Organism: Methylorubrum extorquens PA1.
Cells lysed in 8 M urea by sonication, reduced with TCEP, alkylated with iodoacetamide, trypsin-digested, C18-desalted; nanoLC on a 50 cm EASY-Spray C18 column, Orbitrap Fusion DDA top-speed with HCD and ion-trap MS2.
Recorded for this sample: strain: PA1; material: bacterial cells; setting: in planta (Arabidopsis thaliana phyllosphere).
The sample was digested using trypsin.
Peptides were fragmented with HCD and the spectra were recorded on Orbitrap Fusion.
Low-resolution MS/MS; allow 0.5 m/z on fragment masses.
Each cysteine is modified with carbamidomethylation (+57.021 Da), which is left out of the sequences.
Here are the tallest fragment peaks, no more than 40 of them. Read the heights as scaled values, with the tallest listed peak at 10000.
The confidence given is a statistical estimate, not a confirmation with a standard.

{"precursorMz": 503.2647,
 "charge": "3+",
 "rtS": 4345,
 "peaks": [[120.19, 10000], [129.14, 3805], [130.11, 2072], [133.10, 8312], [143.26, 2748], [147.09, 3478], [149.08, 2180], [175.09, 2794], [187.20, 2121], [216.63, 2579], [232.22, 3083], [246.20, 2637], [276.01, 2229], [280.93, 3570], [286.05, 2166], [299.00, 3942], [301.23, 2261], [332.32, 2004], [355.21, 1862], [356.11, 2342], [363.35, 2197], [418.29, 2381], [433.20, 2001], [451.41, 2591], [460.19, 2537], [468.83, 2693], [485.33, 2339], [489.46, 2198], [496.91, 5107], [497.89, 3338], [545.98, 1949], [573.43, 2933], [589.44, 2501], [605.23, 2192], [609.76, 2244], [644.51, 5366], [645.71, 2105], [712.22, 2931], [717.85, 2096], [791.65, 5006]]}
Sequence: FQSPEQFADVIVK (99%)
PTMs: none
Formula: C70H106N16O21
Theoretical neutral mass: 1506.7718 Da
Error: +0.3 ppm
Share of listed intensity explained: 36%
Cleavages seen: 7 of 12
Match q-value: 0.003
Assigned peaks:
120.19: imm(F)
129.14: y(1)-18
147.09: y(1)
246.20: y(2)
276.01: b(2)
363.35: b(3)
433.20: b(7)(2+)
460.19: b(4) or y(8)(2+)
573.43: y(5) or y(10)(2+)
589.44: b(5)
644.51: y(6)
791.65: y(7)